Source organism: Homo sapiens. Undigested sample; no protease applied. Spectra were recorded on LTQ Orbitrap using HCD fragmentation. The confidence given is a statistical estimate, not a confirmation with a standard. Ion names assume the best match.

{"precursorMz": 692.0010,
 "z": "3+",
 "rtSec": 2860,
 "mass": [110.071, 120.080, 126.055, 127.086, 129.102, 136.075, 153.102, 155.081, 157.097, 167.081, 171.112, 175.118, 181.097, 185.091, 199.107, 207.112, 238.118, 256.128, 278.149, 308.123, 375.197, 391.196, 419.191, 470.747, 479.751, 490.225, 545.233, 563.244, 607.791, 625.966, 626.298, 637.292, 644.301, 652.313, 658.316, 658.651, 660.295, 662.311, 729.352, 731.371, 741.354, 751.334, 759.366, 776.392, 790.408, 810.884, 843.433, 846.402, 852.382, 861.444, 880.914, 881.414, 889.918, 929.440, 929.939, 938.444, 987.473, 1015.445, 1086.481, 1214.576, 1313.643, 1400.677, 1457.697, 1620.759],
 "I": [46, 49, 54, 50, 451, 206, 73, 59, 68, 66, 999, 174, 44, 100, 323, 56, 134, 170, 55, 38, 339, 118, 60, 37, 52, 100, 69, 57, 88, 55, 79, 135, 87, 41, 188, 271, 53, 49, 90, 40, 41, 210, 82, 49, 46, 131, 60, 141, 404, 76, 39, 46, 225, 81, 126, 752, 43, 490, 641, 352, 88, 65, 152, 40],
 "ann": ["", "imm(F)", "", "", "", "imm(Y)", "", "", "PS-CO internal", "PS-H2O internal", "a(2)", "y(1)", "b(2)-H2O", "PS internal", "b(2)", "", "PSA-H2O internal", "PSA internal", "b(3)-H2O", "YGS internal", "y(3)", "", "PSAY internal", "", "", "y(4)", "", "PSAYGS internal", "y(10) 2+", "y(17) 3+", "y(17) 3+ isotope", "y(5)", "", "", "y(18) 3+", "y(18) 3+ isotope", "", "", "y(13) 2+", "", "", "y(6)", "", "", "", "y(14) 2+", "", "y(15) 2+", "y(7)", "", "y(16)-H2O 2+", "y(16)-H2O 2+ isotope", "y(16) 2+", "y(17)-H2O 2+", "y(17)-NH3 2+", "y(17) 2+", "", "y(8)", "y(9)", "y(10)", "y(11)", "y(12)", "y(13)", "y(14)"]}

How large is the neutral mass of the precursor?
First m/z − 1.00728, then × 3: 2072.981 Da.

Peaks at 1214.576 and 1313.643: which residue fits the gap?
A gap of 99.067 fits valine (V), residue mass 99.068.

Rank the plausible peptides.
{"TPPSAYGSVKAYTNFDAER": 0.99}